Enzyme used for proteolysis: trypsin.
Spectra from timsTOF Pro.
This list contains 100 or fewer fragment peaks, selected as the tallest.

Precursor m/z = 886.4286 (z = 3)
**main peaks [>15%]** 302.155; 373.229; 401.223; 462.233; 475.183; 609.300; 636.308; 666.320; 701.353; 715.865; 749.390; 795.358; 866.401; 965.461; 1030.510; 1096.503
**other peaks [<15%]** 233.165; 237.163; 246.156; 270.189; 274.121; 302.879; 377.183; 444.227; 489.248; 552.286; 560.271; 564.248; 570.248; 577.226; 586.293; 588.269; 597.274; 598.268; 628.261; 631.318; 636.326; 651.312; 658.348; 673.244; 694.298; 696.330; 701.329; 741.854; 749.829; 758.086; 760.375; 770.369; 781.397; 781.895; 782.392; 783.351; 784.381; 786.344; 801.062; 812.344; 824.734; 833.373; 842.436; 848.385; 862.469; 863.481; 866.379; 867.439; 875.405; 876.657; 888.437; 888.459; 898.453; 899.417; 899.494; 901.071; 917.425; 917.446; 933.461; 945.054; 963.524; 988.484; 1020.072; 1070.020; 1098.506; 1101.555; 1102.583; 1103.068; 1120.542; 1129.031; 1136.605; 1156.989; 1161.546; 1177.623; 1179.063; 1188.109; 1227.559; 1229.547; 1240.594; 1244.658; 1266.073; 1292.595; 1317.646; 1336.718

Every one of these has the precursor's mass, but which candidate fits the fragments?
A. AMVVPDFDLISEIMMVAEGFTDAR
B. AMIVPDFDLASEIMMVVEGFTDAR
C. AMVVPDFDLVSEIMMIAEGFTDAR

Pick A, AMVVPDFDLISEIMMVAEGFTDAR. In terms of matched b and y ions, the counts are 17 for A, 5 for B and 12 for C.

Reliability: confident
Peak annotations:
- 246.156: y2
- 462.233: y4
- 609.300: y5
- 666.320: y6
- 795.358: y7
- 866.401: y8
- 965.461: y9
- 1096.503: y10
- 1227.559: y11
- 1129.031: y20^2+
- 302.155: b3
- 401.223: b4
- 760.375: b7
- 875.405: b8
- 988.484: b9
- 1101.555: b10
- 1317.646: b12
- 444.227: y4-H2O
- 848.385: y8-H2O
- 373.229: a4
- 475.183: internal PDFD
- 588.269: internal PDFDL
- 701.353: internal PDFDLI